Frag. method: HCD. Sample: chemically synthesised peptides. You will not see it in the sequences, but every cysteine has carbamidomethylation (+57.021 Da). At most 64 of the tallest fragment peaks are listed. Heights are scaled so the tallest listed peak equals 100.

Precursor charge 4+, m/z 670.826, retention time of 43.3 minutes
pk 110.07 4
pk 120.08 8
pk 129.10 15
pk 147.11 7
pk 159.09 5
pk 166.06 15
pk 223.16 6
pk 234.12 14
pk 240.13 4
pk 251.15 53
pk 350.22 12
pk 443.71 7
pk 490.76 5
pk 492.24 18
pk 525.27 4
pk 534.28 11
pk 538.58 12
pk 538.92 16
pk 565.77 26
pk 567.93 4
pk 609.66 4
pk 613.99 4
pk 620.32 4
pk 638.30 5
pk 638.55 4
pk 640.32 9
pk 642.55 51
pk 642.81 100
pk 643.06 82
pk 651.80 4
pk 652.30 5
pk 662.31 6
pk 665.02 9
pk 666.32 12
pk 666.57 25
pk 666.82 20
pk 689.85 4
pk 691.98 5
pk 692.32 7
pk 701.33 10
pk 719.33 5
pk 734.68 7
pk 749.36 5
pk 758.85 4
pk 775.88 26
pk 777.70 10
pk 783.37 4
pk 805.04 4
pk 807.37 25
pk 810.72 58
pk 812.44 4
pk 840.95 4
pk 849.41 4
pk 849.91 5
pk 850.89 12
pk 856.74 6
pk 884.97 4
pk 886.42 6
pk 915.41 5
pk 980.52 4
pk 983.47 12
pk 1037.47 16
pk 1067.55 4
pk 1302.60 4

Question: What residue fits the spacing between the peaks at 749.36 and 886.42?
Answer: The gap comes to 137.06. The residue that fits is histidine (H), residue mass 137.06.

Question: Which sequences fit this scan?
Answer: IHVEKPFESPDVGDFPHEWTWK
ID confidence: firm, 99%

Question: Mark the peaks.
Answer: 147.11 [y(1)]; 620.32 [y(4)]; 749.36 [y(5)]; 886.42 [y(6)]; 443.71 [y(6) 2+]; 983.47 [y(7)]; 492.24 [y(7) 2+]; 565.77 [y(8) 2+]; 1302.60 [y(10)]; 651.80 [y(10) 2+]; 701.33 [y(11) 2+]; 758.85 [y(12) 2+]; 807.37 [y(13) 2+]; 538.58 [y(13) 3+]; 850.89 [y(14) 2+]; 915.41 [y(15) 2+]; 1037.47 [y(17) 2+]; 691.98 [y(17) 3+]; 734.68 [y(18) 3+]; 777.70 [y(19) 3+]; 810.72 [y(20) 3+]; 642.55 [y(21) 4+]; 251.15 [b(2)]; 350.22 [b(3)]; 240.13 [b(4) 2+]; 980.52 [b(8)]; 490.76 [b(8) 2+]; 1067.55 [b(9)]; 534.28 [b(9) 2+]; 640.32 [b(11) 2+]; 689.85 [b(12) 2+]; 775.88 [b(14) 2+]; 849.41 [b(15) 2+]; 783.37 [b(20) 3+]; 129.10 [y(1)-H2O]; 525.27 [b(9)-H2O 2+]; 223.16 [a(2)]; 666.32 [parent-H2O 4+]; 666.57 [parent-NH3 4+]; 110.07 [immonium H]; 120.08 [immonium F]; 159.09 [immonium W]; 538.92 [y(13) 3+ M+1]; 642.81 [y(21) 4+ M+1]; 643.06 [y(21) 4+ M+2]; 652.30 [y(10) 2+ M+1]; 666.82 [parent-NH3 4+ M+1]; 692.32 [y(17) 3+ M+1]; 849.91 [b(15) 2+ M+1]